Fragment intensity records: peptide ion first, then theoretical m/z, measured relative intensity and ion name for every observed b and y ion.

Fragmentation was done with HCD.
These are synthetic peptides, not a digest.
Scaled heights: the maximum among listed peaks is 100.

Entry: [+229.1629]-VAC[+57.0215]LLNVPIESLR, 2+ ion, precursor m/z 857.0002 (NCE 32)
175.119 42 y1+
288.203 6 y2+
329.239 100 b1+
375.235 46 y3+
400.276 49 b2+
504.278 7 y4+
560.306 42 b3+
617.362 2 y5+
673.390 46 b4+
714.414 70 y6+
786.474 39 b5+
813.483 22 y7+
900.517 68 b6+
927.526 41 y8+
999.586 98 b7+
1040.610 38 y9+
1096.639 1 b8+
1153.694 18 y10+
1209.723 6 b9+
1313.725 30 y11+
1338.765 11 b10+
1384.762 72 y12+
1425.797 3 b11+
1538.881 6 b12+

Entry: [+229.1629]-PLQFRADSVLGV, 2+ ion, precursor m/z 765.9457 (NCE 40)
118.086 6 y1+
175.108 14 y2+
288.192 5 y3+
327.223 1 b1+
440.307 23 b2+
471.790 4 b6++
529.303 100 b7++
568.366 38 b3+
572.819 41 b8++
622.353 24 b9++
678.896 16 b10++
707.406 10 b11++
715.434 15 b4+
963.526 6 y9+
1057.599 10 b7+
1091.584 5 y10+
1144.631 9 b8+
1204.668 5 y11+
1243.700 6 b9+
1356.784 8 b10+

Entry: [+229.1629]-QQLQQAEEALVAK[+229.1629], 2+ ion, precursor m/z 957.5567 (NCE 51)
358.229 100 b1+
376.276 16 y1+
447.313 13 y2+
486.287 72 b2+
546.381 5 y3+
599.371 23 b3+
659.465 2 y4+
727.430 18 b4+
855.489 8 b5+
926.526 3 b6+
1055.568 2 b7+
1184.611 1 b8+